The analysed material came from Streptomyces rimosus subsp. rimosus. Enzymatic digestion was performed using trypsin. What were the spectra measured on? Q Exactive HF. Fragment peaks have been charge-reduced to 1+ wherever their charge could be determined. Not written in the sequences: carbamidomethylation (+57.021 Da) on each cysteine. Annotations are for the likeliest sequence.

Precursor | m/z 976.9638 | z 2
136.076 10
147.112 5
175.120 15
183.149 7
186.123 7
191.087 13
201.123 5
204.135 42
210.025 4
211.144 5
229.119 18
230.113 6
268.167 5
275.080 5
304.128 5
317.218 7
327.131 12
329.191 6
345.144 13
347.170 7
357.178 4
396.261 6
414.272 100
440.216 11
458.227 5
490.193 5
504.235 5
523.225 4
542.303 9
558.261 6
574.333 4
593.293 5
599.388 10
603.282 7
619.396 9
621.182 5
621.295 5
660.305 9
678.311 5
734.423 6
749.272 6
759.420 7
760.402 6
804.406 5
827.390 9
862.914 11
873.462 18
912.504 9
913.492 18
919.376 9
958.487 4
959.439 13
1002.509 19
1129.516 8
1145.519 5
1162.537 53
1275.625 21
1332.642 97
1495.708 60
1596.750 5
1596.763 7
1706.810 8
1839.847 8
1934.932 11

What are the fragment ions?
y1 at 147.11; y2 at 204.14; y3 at 317.22; y4 at 414.27; y6 at 599.39; y7 at 759.42; y8 at 873.46; y9 at 1002.51; y10 at 1162.54; y11 at 1275.63; y12 at 1332.64; y13 at 1495.71; y14 at 1596.75; y15++ at 827.39; y16++ at 862.91; y17 at 1839.85; b2 at 229.12; b4 at 357.18; b5 at 458.23; b6 at 621.30; b7 at 678.31; y2-H2O at 186.12; y4-H2O at 396.26; y10-NH3 at 1145.52; y16-H2O at 1706.81; b5-H2O at 440.22; b6-H2O at 603.28; b7-H2O at 660.31; a2 at 201.12; a6 at 593.29; PI-CO internal at 183.15; PI internal at 211.14; AGT internal at 230.11; PIG internal at 268.17; NC internal at 275.08; DAGT internal at 345.14; imm(Y) at 136.08

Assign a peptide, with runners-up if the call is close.
LDAGTYGLCENCGKPIGK (prob. 0.99)

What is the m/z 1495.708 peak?
Ion y13 is the peak at m/z 1495.708: the last 13 residues (YGLCENCGKPIGK), charge 1+.